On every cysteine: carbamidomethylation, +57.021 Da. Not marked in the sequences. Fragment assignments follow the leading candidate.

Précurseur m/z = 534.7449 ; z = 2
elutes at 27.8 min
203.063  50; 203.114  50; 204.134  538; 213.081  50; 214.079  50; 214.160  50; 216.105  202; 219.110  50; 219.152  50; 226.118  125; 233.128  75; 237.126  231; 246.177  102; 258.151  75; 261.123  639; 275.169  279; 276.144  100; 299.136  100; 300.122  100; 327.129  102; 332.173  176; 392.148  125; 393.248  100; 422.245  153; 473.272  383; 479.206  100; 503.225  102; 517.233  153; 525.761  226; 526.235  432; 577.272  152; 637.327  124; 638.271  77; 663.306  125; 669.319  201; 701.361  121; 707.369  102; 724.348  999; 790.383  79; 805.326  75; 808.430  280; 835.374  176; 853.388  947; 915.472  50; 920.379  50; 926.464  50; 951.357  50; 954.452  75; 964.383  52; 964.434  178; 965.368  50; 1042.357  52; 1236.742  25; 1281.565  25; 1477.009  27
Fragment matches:
| m/z | ion |
|---|---|
| 246.177 | y2 +VK |
| 393.248 | y3 +F |
| 637.327 | y5 +DE |
| 724.348 | y6 +S |
| 853.388 | y7 +E |
| 954.452 | y8 +T |
| 835.374 | y7-H2O |
| 327.129 | b3-H2O |
| 526.235 | prec-NH3^2 |
What it could be:
  NTESDEFVK [0.99]
Monoisotopic mass: 1067.4771 Da
Matched intensity: 34%
Bonds covered: 6 of 8
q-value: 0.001
Observed mass: 1067.475 Da

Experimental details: The sample is from Oncorhynchus mykiss. Sample conditions: material: posterior intestinal mucosa; treatment: Yersinia ruckeri biotype 2 (A7959-11) bath exposure; time: 3 days post exposure; extract: FASP tryptic digest. enzyme=trypsin. The mass spectrometer used for acquisition was TripleTOF 5600.